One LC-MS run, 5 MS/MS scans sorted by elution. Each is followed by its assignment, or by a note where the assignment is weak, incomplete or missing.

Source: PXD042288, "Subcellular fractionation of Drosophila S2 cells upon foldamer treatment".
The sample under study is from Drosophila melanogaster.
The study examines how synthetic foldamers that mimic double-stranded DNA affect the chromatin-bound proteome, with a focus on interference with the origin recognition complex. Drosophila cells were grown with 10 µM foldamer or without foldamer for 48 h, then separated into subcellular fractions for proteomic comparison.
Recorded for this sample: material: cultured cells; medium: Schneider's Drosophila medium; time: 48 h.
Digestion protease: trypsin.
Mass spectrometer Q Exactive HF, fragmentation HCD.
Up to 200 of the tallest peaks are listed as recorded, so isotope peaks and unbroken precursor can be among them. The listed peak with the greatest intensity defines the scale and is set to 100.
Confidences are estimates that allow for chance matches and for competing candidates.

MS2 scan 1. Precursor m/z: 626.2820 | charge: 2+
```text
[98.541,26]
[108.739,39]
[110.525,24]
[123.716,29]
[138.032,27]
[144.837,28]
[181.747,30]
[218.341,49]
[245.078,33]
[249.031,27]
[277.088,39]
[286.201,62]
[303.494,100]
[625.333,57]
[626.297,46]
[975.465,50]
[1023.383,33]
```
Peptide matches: unidentified

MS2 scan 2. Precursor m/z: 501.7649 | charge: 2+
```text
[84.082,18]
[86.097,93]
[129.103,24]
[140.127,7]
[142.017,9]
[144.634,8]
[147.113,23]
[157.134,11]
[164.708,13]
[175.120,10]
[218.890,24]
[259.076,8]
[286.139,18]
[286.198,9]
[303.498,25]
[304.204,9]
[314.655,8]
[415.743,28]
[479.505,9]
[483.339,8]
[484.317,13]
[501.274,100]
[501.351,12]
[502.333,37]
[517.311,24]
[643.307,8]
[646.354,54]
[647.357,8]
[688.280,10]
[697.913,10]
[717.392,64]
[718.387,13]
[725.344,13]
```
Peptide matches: {"GDLAEVRDK": "probable"}
Precursor error: +1.1 ppm
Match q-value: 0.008
Explained peaks:
m/z 86.097: imm(L/I)
m/z 717.392: y6
m/z 646.354: y5
m/z 415.743: y7 2+
m/z 129.103: y1-H2O
m/z 517.311: y4
m/z 147.113: y1
m/z 286.139: b3
m/z 84.082: imm(K-NH3)
m/z 647.357: y5 13C

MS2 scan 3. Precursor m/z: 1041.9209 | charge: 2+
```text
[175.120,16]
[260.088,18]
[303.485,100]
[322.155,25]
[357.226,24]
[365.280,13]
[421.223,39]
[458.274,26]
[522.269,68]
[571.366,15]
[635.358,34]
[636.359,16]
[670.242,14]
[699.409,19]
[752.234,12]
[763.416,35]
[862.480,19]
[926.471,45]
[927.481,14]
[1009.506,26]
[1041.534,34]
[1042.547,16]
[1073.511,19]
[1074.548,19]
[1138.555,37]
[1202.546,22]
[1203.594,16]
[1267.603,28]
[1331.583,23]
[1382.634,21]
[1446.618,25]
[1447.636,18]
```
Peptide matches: unidentified

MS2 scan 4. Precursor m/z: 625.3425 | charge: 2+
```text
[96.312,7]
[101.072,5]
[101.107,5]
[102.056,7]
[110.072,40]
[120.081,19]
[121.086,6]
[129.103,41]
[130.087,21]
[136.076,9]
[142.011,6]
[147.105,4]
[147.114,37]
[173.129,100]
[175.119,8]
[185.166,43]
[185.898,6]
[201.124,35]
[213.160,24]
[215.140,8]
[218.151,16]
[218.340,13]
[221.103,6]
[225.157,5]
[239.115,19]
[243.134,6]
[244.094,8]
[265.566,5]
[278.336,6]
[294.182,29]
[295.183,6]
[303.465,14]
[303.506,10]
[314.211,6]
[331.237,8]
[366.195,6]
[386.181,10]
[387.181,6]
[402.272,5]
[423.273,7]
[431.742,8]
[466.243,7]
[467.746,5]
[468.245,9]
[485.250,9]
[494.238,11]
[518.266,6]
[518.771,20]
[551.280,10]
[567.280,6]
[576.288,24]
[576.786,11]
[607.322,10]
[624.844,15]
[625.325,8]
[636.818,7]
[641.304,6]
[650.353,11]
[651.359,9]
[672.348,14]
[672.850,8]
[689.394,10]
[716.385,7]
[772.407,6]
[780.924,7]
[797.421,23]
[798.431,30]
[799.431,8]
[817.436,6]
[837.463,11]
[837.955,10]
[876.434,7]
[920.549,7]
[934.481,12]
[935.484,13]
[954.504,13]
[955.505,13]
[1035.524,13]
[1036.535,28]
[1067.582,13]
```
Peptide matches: none found
Several fragments fit a peptide of similar m/z: LVTHFVQEFK, 2+, precursor 624.34. Ions: y1 147.114, b2 213.160, y2 294.182, y4 551.280, y5 650.353, y6 797.421, y7 934.481, b8 954.504, y8 1035.524

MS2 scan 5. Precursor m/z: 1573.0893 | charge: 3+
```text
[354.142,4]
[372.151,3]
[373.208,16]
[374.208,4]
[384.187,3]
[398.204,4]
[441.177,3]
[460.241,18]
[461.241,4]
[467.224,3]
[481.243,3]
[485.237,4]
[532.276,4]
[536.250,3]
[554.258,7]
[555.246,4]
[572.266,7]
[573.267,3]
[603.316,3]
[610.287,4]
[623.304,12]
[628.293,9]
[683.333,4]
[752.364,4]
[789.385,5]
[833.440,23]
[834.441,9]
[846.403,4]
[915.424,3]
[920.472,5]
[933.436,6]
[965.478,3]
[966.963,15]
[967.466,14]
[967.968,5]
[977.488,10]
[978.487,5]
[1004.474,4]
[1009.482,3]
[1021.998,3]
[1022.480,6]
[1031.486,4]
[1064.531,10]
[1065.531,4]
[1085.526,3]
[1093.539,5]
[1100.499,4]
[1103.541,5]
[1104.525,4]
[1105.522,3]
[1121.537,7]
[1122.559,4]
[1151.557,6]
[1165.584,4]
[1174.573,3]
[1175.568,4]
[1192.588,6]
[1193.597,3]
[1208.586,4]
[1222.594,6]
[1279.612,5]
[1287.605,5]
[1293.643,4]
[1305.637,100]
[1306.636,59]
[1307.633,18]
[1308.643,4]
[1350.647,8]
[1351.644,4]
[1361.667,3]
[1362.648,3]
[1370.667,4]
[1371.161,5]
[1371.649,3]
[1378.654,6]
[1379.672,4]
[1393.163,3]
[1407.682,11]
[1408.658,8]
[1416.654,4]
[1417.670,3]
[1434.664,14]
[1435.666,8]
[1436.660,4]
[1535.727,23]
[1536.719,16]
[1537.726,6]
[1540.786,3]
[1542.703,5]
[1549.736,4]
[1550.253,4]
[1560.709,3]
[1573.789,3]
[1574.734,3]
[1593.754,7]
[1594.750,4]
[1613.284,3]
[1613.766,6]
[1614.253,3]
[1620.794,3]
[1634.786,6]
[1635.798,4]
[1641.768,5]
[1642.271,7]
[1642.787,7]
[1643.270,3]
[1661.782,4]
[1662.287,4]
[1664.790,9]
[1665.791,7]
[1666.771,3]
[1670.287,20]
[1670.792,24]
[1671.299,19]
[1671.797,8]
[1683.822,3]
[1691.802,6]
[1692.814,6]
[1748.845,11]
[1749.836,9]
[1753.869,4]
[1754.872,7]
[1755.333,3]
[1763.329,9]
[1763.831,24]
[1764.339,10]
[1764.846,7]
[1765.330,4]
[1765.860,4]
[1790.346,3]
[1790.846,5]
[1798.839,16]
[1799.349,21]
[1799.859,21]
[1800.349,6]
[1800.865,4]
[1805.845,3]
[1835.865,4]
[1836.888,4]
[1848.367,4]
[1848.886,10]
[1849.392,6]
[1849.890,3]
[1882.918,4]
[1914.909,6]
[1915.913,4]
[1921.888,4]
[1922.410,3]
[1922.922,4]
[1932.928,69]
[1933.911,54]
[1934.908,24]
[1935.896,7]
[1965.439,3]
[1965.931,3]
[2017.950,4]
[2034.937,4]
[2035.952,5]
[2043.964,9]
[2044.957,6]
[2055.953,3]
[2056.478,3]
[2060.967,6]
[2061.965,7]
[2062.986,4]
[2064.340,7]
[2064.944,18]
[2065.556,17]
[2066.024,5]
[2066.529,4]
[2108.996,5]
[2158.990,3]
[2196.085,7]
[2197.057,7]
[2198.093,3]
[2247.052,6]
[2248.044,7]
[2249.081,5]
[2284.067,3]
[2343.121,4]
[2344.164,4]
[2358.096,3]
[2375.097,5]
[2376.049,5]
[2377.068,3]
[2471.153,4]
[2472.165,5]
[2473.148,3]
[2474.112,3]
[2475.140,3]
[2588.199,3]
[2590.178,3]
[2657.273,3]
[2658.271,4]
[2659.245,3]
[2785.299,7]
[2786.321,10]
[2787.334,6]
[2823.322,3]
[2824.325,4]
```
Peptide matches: not identified